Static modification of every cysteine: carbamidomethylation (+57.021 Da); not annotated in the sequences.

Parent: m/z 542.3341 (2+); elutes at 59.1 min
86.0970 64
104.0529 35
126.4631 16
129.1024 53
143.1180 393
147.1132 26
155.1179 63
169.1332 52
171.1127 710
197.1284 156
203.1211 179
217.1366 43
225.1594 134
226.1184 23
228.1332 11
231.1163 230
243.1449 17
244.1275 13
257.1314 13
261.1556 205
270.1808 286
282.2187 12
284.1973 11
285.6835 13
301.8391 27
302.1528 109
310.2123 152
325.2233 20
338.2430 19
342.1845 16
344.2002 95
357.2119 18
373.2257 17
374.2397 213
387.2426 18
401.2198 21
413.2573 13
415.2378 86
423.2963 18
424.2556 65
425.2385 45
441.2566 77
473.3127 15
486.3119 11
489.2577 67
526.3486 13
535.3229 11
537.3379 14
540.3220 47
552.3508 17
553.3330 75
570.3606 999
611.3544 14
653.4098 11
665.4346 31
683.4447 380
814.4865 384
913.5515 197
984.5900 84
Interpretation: VAVMLPVINK
Confidence: confident, 99%
Modified residues: none
Monoisotopic mass: 1082.6522 Da
Explained intensity: 88%
Bonds covered: 9 of 9
Source protein: Enoyl reductase (ER) domain-containing protein (SMACR_00250, A0A8S9A423)
Taxon: Sordaria macrospora
Measured neutral mass: 1082.654 Da
What each peak is: 147.1132 is y1, 261.1556 is y2, 374.2397 is y3, 473.3127 is y4, 570.3606 is y5, 285.6835 is y5(2+), 683.4447 is y6, 814.4865 is y7, 913.5515 is y8, 984.5900 is y9, 171.1127 is b2, 270.1808 is b3, 401.2198 is b4, 611.3544 is b6, 129.1024 is y1-H2O, 243.1449 is y2-H2O, 244.1275 is y2-NH3, 357.2119 is y3-NH3, 553.3330 is y5-NH3, 143.1180 is a2, 373.2257 is a4, 169.1332 is PV-CO internal, 197.1284 is PV internal, 203.1211 is VM-CO internal, 228.1332 is IN internal, 231.1163 is VM internal, 302.1528 is AVM internal, 310.2123 is LPV internal, 342.1845 is MLP internal, 344.2002 is VML internal, 415.2378 is AVML internal, 423.2963 is LPVI internal, 424.2556 is PVIN internal, 86.0970 is L/I immonium, 104.0529 is M immonium

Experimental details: This sample is of Sordaria macrospora origin. Sample details: strain: R19027 (wild type); genotype: wild type; genome: PRJNA391581; material: mycelium; time: 7 days; medium: BMM liquid medium; method: trypsin digestion, pH 8. enzyme=trypsin.